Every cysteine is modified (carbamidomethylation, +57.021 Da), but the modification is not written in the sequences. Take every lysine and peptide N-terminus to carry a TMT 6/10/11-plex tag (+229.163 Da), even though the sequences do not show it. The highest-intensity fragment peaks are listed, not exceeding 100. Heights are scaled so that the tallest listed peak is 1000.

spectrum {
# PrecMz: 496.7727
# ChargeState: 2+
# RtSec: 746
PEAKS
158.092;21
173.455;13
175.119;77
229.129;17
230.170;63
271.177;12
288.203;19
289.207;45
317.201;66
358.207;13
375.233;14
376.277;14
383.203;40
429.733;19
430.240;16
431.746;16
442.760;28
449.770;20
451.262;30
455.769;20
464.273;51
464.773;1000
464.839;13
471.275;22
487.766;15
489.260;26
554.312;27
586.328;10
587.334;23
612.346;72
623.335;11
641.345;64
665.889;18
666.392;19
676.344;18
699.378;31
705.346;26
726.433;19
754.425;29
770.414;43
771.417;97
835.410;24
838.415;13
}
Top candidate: SPGM[Oxidation]SLR
Reliability: secure, 99%
Also possible: -
Elemental formula: C38[13C]4H74N11[15N]O13S
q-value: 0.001
Residues the ladder does not order: P2-G3
Assignments: 158.092 is y1-17 | 175.119 is y1 | 230.170 is intact tag | 271.177 is y2-17 | 288.203 is y2 | 289.207 is a1 | 317.201 is b1 | 358.207 is y3-17 | 375.233 is y3 | 464.773 is precursor-64^2 | 471.275 is b3 | 487.766 is precursor-18^2 | 554.312 is b4-64 | 612.346 is y6-64 | 641.345 is b5-64 | 676.344 is y6 | 705.346 is b5 | 754.425 is b6-64

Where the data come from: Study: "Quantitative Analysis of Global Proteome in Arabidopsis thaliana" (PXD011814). The sample was obtained from Arabidopsis thaliana. Conditions of this sample: material: seedling. Protein digestion was performed with trypsin. Acquisition: HCD on Q Exactive.